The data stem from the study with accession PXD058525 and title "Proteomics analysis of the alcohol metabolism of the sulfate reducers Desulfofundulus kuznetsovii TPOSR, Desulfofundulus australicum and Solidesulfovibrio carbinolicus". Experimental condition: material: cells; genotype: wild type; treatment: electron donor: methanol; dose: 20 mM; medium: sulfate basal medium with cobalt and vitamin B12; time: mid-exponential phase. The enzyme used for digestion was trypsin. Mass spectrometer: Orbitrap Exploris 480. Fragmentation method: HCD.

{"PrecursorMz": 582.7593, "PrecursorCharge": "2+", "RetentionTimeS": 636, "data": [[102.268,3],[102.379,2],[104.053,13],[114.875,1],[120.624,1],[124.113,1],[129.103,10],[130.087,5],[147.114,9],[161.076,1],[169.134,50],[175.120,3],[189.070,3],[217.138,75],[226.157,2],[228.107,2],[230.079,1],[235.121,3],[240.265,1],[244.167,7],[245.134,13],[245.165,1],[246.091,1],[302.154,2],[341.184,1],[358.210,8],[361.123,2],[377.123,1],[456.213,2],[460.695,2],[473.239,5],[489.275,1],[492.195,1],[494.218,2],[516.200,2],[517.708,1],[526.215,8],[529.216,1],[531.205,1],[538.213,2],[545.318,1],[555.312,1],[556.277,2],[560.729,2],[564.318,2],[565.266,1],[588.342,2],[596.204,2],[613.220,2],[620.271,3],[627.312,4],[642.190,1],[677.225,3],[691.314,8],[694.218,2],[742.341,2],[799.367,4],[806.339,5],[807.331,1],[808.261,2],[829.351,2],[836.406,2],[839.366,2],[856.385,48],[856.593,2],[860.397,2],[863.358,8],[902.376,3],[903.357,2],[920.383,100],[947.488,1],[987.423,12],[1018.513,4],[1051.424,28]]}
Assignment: IMGGDAM(+15.99)DNPK [confident, 99%]
Modified residues: oxidation on M7 | Calculated mass: 1163.4951 Da | Error: +7.7 ppm | Intensity explained: 77% | Observed mass: 1163.504 Da
Assignments:
920.383 → y9
217.138 → a2
856.385 → y9-CH4SO
1051.424 → y10
245.134 → b2
104.053 → imm M
987.423 → y10-CH4SO
129.103 → y1-H2O
147.114 → y1
863.358 → y8
358.210 → y3
526.215 → y10²⁺
691.314 → y6
244.167 → y2
130.087 → y1-NH3
473.239 → y4
806.339 → y7
627.312 → y6-CH4SO
799.367 → y8-CH4SO
620.271 → y5
902.376 → y9-H2O
189.070 → internal MG
226.157 → y2-H2O
556.277 → y5-CH4SO
460.695 → y9²⁺
302.154 → b3
742.341 → y7-CH4SO
903.357 → y9-NH3
456.213 → y4-NH3
494.218 → y10-CH4SO²⁺
517.708 → y10-NH3²⁺
341.184 → y3-NH3
246.091 → internal MGG
161.076 → internal MG-CO
230.079 → internal DN